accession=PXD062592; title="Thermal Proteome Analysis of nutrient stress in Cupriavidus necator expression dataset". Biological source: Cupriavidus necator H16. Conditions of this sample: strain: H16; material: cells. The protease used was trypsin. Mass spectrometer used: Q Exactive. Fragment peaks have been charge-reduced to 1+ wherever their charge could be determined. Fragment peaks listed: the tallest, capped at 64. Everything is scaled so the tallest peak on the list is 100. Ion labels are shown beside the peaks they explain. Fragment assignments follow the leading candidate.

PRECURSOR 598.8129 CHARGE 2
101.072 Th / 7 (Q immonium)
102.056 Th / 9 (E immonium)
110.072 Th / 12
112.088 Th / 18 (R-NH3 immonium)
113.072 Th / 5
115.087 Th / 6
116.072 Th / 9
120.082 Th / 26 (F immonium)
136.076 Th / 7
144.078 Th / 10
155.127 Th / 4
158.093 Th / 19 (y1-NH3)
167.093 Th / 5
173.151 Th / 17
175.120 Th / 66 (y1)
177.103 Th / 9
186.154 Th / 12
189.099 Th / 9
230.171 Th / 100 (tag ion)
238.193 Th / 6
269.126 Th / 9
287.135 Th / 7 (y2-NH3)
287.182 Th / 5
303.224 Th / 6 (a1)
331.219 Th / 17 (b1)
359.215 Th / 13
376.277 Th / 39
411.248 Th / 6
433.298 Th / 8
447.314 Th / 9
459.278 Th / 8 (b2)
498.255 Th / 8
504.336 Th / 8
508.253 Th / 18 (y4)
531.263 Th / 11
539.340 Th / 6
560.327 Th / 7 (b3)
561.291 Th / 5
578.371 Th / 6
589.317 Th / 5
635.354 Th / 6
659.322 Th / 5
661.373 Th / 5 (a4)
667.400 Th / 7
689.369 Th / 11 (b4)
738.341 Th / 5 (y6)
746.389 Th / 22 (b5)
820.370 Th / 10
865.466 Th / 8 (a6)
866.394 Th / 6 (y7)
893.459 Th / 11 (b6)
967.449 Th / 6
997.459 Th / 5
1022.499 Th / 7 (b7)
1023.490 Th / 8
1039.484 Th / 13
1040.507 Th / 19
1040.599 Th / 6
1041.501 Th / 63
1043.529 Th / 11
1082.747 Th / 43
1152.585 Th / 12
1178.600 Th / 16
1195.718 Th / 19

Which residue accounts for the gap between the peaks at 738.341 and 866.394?
The distance between the peaks is 128.053, which fits the residue mass of glutamine (Q), 128.059.

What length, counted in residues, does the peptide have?
Its length is 8 residues.

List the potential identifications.
[+229.1629]-TQTEGFER
Certainty: 0.90
Competing matches: nothing close

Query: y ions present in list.
y1, y4, y6 and y7.

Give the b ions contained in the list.
b1, b2, b3, b4, b5, b6 and b7.